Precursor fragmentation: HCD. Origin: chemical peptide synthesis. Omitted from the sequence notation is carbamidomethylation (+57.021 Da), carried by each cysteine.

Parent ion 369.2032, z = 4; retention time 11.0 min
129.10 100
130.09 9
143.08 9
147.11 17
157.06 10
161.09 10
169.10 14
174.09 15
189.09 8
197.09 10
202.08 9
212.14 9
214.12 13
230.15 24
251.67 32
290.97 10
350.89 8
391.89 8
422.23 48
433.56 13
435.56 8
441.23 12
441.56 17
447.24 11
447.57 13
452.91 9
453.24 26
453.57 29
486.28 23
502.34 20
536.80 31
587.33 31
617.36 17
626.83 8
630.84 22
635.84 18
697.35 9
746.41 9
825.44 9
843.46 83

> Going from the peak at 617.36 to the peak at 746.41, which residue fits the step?
The gap equals 129.05 and corresponds to glutamate (E), which has a residue mass of 129.04.

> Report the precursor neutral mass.
By the relation M = (m/z − 1.00728) × 4, M is 1472.784 Da.

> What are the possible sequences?
VNSTTKPEDGGLKK (confident)

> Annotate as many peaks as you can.
147.11 y(1); 502.34 y(5); 251.67 y(5)^2; 617.36 y(6); 746.41 y(7); 843.46 y(8); 422.23 y(8)^2; 486.28 y(9)^2; 536.80 y(10)^2; 587.33 y(11)^2; 391.89 y(11)^3; 630.84 y(12)^2; 214.12 b(2); 129.10 y(1)-H2O; 130.09 y(1)-NH3; 825.44 y(8)-H2O; 197.09 b(2)-NH3; 161.09 int ST-CO; 174.09 int NS-CO; 189.09 int ST; 202.08 int NS; 212.14 int TK-H2O; 230.15 int TK

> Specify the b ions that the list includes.
b2.

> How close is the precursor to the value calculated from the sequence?
The m/z calculates to 369.2031, so the error is +0.2 ppm.